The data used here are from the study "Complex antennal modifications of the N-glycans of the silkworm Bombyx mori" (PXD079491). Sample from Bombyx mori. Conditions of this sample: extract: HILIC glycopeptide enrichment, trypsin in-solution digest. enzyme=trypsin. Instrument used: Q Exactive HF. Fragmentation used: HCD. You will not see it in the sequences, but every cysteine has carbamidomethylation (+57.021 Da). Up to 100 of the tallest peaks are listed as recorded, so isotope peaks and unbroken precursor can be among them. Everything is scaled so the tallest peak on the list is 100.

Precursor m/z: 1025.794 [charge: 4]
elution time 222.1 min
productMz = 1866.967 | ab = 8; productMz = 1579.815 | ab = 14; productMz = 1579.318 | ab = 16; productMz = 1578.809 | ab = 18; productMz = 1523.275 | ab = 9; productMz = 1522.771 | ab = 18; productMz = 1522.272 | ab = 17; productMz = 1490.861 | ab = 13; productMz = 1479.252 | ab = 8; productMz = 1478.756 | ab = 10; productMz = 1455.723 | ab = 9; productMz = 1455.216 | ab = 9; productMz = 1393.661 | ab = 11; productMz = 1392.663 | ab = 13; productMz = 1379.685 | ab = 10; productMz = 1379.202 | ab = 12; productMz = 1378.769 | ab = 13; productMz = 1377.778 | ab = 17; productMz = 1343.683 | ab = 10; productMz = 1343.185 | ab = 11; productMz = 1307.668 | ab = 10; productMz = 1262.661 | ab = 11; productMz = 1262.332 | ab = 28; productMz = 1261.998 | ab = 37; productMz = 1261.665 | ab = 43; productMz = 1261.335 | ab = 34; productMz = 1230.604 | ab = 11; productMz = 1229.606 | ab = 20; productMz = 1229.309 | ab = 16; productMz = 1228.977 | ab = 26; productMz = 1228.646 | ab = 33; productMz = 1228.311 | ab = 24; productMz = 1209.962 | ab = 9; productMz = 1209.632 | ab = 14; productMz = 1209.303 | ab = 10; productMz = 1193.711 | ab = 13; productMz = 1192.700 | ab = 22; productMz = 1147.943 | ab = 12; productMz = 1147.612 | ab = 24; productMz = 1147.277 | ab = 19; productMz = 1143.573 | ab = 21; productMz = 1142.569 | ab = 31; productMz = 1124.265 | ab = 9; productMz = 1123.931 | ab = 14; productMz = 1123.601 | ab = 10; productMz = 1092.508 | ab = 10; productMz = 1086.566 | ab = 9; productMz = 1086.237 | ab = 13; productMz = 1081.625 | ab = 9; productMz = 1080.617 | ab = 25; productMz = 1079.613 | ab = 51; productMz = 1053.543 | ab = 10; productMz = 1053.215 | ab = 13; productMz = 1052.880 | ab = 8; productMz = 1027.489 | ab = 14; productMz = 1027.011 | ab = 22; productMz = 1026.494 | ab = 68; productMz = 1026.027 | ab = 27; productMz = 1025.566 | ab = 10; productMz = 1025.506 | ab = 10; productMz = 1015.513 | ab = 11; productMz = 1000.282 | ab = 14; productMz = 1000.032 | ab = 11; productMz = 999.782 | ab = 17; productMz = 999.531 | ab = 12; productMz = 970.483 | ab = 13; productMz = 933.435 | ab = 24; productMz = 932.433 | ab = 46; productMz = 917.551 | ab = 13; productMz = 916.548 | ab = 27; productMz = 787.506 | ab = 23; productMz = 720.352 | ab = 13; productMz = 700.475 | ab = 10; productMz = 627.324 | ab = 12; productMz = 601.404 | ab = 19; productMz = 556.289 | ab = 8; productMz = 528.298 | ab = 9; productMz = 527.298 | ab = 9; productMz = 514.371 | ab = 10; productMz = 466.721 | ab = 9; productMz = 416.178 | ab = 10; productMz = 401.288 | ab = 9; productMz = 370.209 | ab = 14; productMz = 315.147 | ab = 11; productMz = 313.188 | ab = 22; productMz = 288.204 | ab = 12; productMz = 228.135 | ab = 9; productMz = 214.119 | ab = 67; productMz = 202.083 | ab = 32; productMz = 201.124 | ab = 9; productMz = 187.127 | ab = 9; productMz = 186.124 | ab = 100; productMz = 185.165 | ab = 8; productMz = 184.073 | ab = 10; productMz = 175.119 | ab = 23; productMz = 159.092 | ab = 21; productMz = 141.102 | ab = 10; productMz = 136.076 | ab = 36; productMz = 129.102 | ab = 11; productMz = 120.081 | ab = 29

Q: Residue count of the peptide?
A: It contains 36 residues.

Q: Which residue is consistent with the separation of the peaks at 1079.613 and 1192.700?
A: gap=113.087; residue=leucine or isoleucine (L/I); residue mass=113.084

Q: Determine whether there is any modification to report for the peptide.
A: The answer is no.

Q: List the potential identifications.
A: SNVDLFFYVMGSSHENELILQSVLNALYESVSLLLR
Chance of being right: 0.99

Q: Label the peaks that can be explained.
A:
ion	m/z
imm(F)	120.081
imm(Y)	136.076
y1	175.119
b2-H2O	184.073
b2	202.083
y2	288.204
y3	401.288
b4	416.178
y4	514.371
y5	601.404
y6	700.475
y7	787.506
y8	916.548
y8+i	917.551
y9	1079.613
y9+i	1080.617
y9+2i	1081.625
y10	1192.700
y10+i	1193.711
y12	1377.778
y13	1490.861

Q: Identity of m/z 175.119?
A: m/z 175.119, ion y1, the last residue (R), charge 1+.

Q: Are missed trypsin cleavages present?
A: No, none.

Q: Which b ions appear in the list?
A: b2 and b4.

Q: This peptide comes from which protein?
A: Coatomer subunit zeta (COPZ, D2Y4R7), residues 77 to 112.